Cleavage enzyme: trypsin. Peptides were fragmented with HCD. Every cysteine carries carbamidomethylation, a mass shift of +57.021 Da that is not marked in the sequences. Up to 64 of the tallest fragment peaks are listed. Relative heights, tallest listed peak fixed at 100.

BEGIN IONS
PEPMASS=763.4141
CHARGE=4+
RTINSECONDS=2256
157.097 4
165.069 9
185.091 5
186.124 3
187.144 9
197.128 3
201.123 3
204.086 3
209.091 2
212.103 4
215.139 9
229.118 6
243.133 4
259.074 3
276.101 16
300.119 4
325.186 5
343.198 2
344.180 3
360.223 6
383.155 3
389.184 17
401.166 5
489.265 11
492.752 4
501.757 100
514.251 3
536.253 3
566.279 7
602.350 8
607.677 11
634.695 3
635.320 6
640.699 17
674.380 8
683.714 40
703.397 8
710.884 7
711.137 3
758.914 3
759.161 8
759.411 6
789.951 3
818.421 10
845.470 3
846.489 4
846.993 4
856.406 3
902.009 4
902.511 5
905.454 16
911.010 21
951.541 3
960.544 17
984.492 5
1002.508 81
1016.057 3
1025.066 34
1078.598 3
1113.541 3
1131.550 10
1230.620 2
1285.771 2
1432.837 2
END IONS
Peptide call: M(+15.99)QIFVKTLTGKTITLEVEPSDTIENVK
Confidence: secure, 99%
Not ruled out: n/a
Modifications: oxidation on M1
Molecular formula: C135H228N32O45S
Calculated monoisotopic mass: 3049.6257 Da
Precursor error: +0.5 ppm
Share of listed intensity explained: 92%
Cleavages seen: 16 of 26
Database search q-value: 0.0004
Neutral mass: 3049.627 Da
Ion assignments: 501.76: y9++, 1002.51: y9, 683.71: b18+++, 1025.07: b18++, 911.01: b16++, 960.54: b17++, 389.18: b3, 640.70: b17+++, 905.45: y8, 276.10: b2, 489.27: y4, 607.68: b16+++, 818.42: y7, 1131.55: y10, 215.14: TL internal, 187.14: TL-CO internal, 703.40: y6, 759.16: precursor-NH3++++, 602.35: y5, 566.28: y10++, 759.41: precursor-NH3++++ 13C, 229.12: EV internal, 635.32: b5, 360.22: y3, 984.49: y9-H2O, 325.19: b3-CH4SO, 902.51: b16-H2O++ 13C, 185.09: PS internal, 401.17: PSDT internal, 300.12: PSD internal, 157.10: PS-CO internal, 212.10: b2-CH4SO, 846.99: b15++ 13C, 243.13: LE internal, 902.01: b16-H2O++, 846.49: b15++, 492.75: y9-H2O++, 536.25: b4, 758.91: precursor-H2O++++, 201.12: EV-CO internal, 344.18: TLE internal, 514.25: PSDTI internal, 789.95: b14++, 259.07: b2-NH3, 186.12: GK internal, 1113.54: y10-H2O, 197.13: TL-H2O internal, 1078.60: b9, 951.54: b17-H2O++, 1016.06: b18-H2O++, 1230.62: y11, 343.20: y3-NH3